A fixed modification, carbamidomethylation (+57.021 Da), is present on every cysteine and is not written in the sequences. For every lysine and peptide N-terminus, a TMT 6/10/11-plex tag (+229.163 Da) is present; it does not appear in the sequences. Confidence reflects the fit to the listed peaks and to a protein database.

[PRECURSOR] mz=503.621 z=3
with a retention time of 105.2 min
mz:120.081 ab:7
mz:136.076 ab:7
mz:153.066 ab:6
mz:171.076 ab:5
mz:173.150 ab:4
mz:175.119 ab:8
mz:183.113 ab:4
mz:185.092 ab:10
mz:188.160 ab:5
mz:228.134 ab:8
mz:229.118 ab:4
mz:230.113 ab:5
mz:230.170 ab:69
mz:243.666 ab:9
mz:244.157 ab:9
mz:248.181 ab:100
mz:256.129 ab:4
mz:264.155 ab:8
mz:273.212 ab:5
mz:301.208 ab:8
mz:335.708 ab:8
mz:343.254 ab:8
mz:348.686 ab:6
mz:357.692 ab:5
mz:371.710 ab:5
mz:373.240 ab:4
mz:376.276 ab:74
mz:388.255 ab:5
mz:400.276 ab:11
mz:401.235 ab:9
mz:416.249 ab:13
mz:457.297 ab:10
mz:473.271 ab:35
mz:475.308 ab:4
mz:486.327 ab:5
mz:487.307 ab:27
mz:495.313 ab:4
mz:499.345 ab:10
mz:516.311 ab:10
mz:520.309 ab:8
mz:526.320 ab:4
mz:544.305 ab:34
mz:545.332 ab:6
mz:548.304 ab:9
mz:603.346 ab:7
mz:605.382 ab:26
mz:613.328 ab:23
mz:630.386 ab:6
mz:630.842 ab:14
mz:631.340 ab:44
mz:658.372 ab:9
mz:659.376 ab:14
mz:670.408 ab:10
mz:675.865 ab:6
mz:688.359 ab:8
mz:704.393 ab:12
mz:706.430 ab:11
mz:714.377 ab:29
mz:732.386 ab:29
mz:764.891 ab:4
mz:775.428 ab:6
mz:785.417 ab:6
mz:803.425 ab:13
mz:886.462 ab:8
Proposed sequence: WGASTATTQK
Estimated confidence: 99%
Formula: C61[13C]8H111N15[15N]2O20
Calculated mass: 1507.8400 Da
Matched intensity: 56%
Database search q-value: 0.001
Protein's organism: Homo sapiens
Measured neutral mass: 1507.841 Da
Peak annotations:
| m/z | ion |
|---|---|
| 376.276 | y1+ |
| 605.382 | y3+ |
| 706.430 | y4+ |
| 416.249 | b1+ |
| 473.271 | b2+ |
| 544.305 | b3+ |
| 631.340 | b4+ |
| 732.386 | b5+ |
| 803.425 | b6+ |
| 486.327 | y2-H2O+ |
| 487.307 | y2-NH3+ |
| 244.157 | y2-NH3++ |
| 613.328 | b4-H2O+ |
| 714.377 | b5-H2O+ |
| 785.417 | b6-H2O+ |
| 886.462 | b7-H2O+ |
| 388.255 | a1+ |
| 516.311 | a3+ |
| 603.346 | a4+ |
| 704.393 | a5+ |
| 775.428 | a6+ |
| 230.113 | internal TQ |
| 230.170 | whole tag |

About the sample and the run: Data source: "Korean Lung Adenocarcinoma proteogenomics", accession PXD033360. Sample source (organism): Homo sapiens. The proteins underwent trypsin digestion. The instrument in this experiment was Q Exactive; ions were fragmented by HCD.